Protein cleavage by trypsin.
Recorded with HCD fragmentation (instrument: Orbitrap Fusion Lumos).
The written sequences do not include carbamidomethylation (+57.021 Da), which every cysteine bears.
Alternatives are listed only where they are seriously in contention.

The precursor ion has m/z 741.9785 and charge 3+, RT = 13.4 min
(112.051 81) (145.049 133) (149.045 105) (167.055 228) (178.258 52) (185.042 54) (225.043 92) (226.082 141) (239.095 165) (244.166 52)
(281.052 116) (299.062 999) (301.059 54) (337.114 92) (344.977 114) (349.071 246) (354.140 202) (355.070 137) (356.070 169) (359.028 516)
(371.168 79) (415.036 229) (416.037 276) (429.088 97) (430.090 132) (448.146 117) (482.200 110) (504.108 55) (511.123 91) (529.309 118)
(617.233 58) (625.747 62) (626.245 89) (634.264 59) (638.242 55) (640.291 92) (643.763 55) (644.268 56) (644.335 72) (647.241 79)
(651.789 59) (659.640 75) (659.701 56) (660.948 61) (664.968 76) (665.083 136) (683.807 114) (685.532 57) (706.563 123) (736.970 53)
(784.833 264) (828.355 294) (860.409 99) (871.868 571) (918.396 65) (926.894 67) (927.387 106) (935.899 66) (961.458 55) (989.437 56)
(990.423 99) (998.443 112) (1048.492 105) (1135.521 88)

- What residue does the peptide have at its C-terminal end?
  Lysine, symbol K.

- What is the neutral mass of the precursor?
  Result 2222.914 Da; calc: (m/z − 1.00728) × 3.

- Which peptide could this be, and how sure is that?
  [-17.0265]-QNQQSSSDSGSSSTSEDERPK
How sure: firm
Next best: none in contention

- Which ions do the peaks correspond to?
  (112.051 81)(?) (145.049 133)(?) (149.045 105)(?) (167.055 228)(?) (178.258 52)(?) (185.042 54)(?) (225.043 92)(?) (226.082 141)(b2) (239.095 165)(?) (244.166 52)(y2)
(281.052 116)(?) (299.062 999)(?) (301.059 54)(?) (337.114 92)(b3-NH3) (344.977 114)(?) (349.071 246)(?) (354.140 202)(b3) (355.070 137)(?) (356.070 169)(?) (359.028 516)(?)
(371.168 79)(internal NQQ) (415.036 229)(?) (416.037 276)(?) (429.088 97)(?) (430.090 132)(?) (448.146 117)(?) (482.200 110)(b4) (504.108 55)(?) (511.123 91)(?) (529.309 118)(y4)
(617.233 58)(?) (625.747 62)(?) (626.245 89)(?) (634.264 59)(?) (638.242 55)(?) (640.291 92)(y12++) (643.763 55)(?) (644.268 56)(?) (644.335 72)(y5) (647.241 79)(?)
(651.789 59)(?) (659.640 75)(?) (659.701 56)(?) (660.948 61)(?) (664.968 76)(?) (665.083 136)(?) (683.807 114)(y13++) (685.532 57)(?) (706.563 123)(?) (736.970 53)(?)
(784.833 264)(y15++) (828.355 294)(y16++) (860.409 99)(y7) (871.868 571)(y17++) (918.396 65)(?) (926.894 67)(y18-H2O++) (927.387 106)(y18-NH3++) (935.899 66)(y18++) (961.458 55)(y8) (989.437 56)(?)
(990.423 99)(?) (998.443 112)(?) (1048.492 105)(y9) (1135.521 88)(y10)